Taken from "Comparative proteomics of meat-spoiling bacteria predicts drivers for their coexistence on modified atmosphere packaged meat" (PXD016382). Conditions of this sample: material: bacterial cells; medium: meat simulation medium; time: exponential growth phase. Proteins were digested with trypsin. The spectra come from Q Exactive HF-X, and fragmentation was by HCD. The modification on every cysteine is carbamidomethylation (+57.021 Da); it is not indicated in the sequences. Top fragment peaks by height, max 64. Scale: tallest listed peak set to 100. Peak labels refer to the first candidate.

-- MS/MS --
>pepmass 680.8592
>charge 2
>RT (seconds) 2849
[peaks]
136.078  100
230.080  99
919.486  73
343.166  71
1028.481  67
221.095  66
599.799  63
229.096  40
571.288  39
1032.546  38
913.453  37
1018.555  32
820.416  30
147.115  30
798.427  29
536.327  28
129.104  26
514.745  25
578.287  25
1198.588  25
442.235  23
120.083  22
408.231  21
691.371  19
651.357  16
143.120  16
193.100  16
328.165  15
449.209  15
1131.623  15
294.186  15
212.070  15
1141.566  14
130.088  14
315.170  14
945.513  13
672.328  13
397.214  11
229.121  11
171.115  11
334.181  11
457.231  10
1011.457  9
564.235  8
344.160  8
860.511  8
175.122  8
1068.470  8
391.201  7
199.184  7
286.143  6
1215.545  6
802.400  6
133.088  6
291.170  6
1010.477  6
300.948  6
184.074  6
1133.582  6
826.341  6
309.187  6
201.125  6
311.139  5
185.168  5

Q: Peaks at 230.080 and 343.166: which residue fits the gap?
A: The two peaks differ by 113.086; this matches leucine or isoleucine (L/I), residue mass 113.084.

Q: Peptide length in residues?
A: 13 residues.

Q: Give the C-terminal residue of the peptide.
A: K, that is, lysine.

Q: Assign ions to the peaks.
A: 147.115: y1, 291.170: y3, 578.287: y6, 691.371: y7, 820.416: y8, 919.486: y9, 1018.555: y10, 230.080: b2, 343.166: b3, 442.235: b4, 129.104: y1-H2O, 130.088: y1-NH3, 802.400: y8-H2O, 212.070: b2-H2O, 315.170: a3

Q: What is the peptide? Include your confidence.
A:
  DNLVVEIGTEGSK | almost certain
Probable co-eluting peptide: YGLDDFDKNFK, 2+, precursor 681.33. Ions: 221.095: b2, 294.186: y2, 334.181: b3, 408.231: y3, 449.209: b4, 536.327: y4, 564.235: b5, 651.357: y5, 798.427: y6, 826.341: b7, 913.453: y7, 1028.481: y8, 1068.470: b9, 1141.566: y9, 1198.588: y10, 1215.545: b10